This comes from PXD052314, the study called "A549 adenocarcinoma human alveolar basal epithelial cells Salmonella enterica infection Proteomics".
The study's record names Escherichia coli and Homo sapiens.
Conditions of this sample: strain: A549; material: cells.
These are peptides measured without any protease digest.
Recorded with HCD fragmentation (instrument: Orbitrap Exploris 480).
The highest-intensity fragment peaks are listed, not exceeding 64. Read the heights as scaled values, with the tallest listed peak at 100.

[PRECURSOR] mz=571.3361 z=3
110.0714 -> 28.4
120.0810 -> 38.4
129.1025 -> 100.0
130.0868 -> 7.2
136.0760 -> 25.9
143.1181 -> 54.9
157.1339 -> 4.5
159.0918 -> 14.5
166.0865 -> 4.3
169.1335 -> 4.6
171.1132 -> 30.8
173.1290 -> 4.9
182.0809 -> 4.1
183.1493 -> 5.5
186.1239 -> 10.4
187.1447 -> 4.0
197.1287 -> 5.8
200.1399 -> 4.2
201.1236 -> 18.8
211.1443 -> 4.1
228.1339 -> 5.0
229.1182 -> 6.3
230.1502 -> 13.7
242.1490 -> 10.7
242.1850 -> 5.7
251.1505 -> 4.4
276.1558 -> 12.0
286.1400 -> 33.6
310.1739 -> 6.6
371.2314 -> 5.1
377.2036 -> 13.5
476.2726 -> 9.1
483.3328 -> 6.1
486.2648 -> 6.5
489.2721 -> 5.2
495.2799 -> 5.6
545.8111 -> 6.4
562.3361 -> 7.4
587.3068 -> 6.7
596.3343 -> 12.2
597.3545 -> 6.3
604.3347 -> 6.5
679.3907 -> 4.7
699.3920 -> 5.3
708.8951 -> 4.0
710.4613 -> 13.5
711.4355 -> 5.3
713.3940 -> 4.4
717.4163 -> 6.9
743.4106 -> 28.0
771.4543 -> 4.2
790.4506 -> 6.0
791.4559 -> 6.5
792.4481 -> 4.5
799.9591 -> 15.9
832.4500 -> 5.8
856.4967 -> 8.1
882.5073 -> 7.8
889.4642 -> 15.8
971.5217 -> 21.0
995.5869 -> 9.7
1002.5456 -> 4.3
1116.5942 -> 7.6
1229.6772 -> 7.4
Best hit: IGALKLNIGDLQVTKE
Confidence: very strong
Other possibilities: none found
Modifications: none | Calculated mass: 1710.9880 Da | Mass error: -0.9 ppm | Intensity explained: 37% | Backbone bonds with an ion: 14 of 15 | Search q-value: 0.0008 | From protein: 26S proteasome non-ATPase regulatory subunit 13 (PSMD13, Q9UNM6) | Protein positions: 118-133 | Taxon: Homo sapiens | Order not fixed by the main ion series: K15-E16
Ion assignments:
a2	143.12
b2	171.11
b3	242.15
y2	276.16
int(IGD)	286.14
y3	377.20
y4	476.27
b5	483.33
y5-17	587.31
y5	604.33
y12^2	679.39
b7	710.46
y6	717.42
y14^2	771.45
y15-17^2	791.46
y15^2	799.96
y7	832.45
y8	889.46
b10	995.59
y9	1002.55
y10	1116.59
y11	1229.68